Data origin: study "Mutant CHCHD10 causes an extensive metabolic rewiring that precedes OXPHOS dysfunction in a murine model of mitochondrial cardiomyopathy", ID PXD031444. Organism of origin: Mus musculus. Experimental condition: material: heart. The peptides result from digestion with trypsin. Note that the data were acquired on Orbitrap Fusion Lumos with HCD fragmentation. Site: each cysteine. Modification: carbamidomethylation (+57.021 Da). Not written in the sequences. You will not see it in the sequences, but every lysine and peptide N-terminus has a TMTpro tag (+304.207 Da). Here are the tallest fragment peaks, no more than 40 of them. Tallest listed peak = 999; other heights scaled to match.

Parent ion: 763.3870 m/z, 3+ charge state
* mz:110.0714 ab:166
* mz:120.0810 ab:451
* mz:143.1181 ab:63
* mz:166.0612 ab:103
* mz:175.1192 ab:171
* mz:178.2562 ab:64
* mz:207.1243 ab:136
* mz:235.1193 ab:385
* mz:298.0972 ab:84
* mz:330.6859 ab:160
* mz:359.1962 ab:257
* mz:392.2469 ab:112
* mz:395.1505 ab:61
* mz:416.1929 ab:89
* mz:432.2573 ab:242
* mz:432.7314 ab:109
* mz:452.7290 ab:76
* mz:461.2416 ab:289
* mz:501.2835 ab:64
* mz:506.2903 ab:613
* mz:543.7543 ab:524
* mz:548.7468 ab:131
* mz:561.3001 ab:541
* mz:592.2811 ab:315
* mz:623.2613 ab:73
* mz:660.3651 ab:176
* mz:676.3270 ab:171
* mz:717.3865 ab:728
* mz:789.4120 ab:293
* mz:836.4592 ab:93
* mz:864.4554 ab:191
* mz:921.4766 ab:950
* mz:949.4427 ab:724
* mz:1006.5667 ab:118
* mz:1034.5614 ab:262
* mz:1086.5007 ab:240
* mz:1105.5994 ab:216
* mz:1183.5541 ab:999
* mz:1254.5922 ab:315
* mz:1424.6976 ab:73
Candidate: SNPGGFGIAPHCLDEGTVR (confidence 99%)
Mods: only the fixed ones | Molecular formula: C92[13C]7H155N27[15N]2O31S | Intensity explained: 88% | Source protein: Centromere protein V (Cenpv, Q9CXS4) | Measured neutral mass: 2287.139 Da | Residues whose order the peaks leave open: P3-G4, G16-V18
Fragment annotation: 110.0714 H immonium, 120.0810 F immonium, 175.1192 y1, 207.1243 internal-PH-28, 235.1193 internal-PH, 298.0972 internal-HC, 392.2469 b1, 395.1505 internal-PHC, 416.1929 internal-PGGFG, 432.2573 y4, 506.2903 b2, 543.7543 y9(2+), 561.3001 y5, 592.2811 y10(2+), 623.2613 internal-PHCLD, 660.3651 b4, 676.3270 y6, 717.3865 b5, 789.4120 y7, 836.4592 a6, 864.4554 b6, 921.4766 b7, 949.4427 y8, 1006.5667 a8, 1034.5614 b8, 1086.5007 y9, 1105.5994 b9, 1183.5541 y10, 1254.5922 y11, 1424.6976 y13